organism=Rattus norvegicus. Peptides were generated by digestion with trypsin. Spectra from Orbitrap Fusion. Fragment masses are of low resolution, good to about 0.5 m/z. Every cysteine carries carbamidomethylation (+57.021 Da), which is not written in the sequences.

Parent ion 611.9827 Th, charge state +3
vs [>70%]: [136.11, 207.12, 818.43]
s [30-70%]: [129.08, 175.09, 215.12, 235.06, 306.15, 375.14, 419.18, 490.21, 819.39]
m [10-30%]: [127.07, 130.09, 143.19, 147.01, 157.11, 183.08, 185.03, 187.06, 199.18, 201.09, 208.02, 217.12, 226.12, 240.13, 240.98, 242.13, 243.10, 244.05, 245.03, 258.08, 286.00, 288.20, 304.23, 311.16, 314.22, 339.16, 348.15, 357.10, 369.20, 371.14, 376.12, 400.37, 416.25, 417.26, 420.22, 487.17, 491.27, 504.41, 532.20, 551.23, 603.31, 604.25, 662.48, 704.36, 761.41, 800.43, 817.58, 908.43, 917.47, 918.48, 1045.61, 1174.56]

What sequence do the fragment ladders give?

For the precursor at m/z 611.9827 in charge state 3+, the neutral mass is 1832.926 Da.

y series, reading in from the C-terminus, initial value water plus a proton (19.018):
y1 175.09: +156.07 = R
y2 304.23: +129.14 = E
y3 375.14: +70.91 = A
y4 490.21: +115.07 = D
y5 603.31: +113.10 = L/I
y6 704.36: +101.05 = T
y7 761.41: +57.05 = G
y8 818.43: +57.02 = G
y10 1045.61: +227.18 = a mass that would fit A + R, or K/Q + V, or L/I + N
y11 1174.56: +128.95 = E
The last y ion falls 659.37 short of MH+, which corresponds to a gap, not read here

Stepping through the b ions from the N-terminus, beginning from a proton (1.007):
b2 235.06: +234.05 = a mass that would fit A + Y, or F + S, or H + P, or M(+15.99) + S
b3 306.15: +71.09 = A
b4 419.18: +113.03 = L/I
b5 532.20: +113.02 = L/I

Joining the ladders at b 532.20 and y 1174.56: 128.18 = K/Q

Result: [gap 234.05]ALL(K/Q)E[gap 227.18]GGTLDAER, incomplete where a mass is shown. I and L are not distinguished.

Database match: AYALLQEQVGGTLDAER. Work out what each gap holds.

The gap of 234.05 is AY, calculated 234.100.
The gap of 227.18 is QV, calculated 227.127.
The peptide's calculated mass is 1832.927 Da.

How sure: secure, 99%
Peak annotations: 136.11 immonium Y | 157.11 y1-H2O+ | 175.09 y1+ | 207.12 a2+ | 217.12 b2-H2O+ | 235.06 b2+ | 288.20 b3-H2O+ | 304.23 y2+ | 306.15 b3+ | 375.14 y3+ | 419.18 b4+ | 490.21 y4+ | 491.27 y4+ iso1 | 532.20 b5+ | 603.31 y5+ | 704.36 y6+ | 761.41 y7+ | 800.43 y15++ or y8-H2O+ | 818.43 y8+ | 819.39 y8+ iso1 | 917.47 y9+ or b8+ | 1045.61 y10+ | 1174.56 y11+